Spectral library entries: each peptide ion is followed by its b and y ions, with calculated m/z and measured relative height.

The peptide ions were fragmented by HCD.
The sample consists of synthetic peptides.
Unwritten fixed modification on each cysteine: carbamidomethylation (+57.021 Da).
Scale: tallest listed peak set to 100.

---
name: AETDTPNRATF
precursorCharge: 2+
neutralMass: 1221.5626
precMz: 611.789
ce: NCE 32
MZ: [166.0863,201.0870,267.1339,302.1347,353.1876,403.7114,417.1616,494.2722,518.2093,608.3151,705.3679,806.4155,885.4061,921.4424,956.4432,1022.4902,1057.4908]
abundance: [14,53,9,8,9,4,4,3,5,6,100,41,3,21,4,34,3]
assignment: ["y1","b2","y2","b3","y6^2","y7^2","b4","y4","b5","y5","y6","y7","b8","y8","b9","y9","b10"]

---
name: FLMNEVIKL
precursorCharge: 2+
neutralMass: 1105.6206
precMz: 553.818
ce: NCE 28
MZ: [132.1019,260.1969,261.1598,373.2809,392.2002,423.7413,472.3493,480.2834,601.3920,635.2858,715.4349,734.3542,846.4753,959.5594]
abundance: [2,27,38,9,2,3,4,2,5,4,23,6,100,17]
assignment: ["y1","y2","b2","y3","b3","y7^2","y4","y8^2","y5","b5","y6","b6","y7","y8"]

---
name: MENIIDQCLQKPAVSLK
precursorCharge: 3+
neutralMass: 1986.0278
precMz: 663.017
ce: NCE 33
MZ: [147.1128,260.1969,261.0904,347.2289,375.1333,446.2973,488.2173,517.3344,572.3314,614.3872,636.3607,693.8741,716.3284,742.4822,750.4161,806.9582,863.9797,870.5407,928.5009,983.6248,1143.6554,1271.7140,1386.7410,1499.8251]
abundance: [28,15,89,47,86,11,12,4,14,100,23,52,1,36,67,12,19,20,6,23,21,6,15,4]
assignment: ["y1","y2","b2","y3","b3","y4","b4","y5","y10^2","y6","y11^2","y12^2","b6","y7","y13^2","y14^2","y15^2","y8","y16^2","y9","y10","y11","y12","y13"]

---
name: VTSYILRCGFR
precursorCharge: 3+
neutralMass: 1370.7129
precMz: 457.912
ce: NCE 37
MZ: [175.1190,201.1234,322.1874,348.1739,379.2088,404.7160,461.2580,539.2395,542.7897,586.3057,636.8295,808.4247,921.5087]
abundance: [49,14,9,2,8,8,23,27,25,100,97,2,2]
assignment: ["y1","b2","y2","y5^2","y3","y6^2","y7^2","y4","y8^2","y9^2","y10^2","y6","y7"]

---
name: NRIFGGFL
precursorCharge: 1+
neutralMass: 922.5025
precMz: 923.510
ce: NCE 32
MZ: [271.1513,279.1703,384.2354,531.3038,540.2817,645.3467,809.4669]
abundance: [100,27,25,18,45,27,18]
assignment: ["b2","y2","b3","b4","y5","b6","y7"]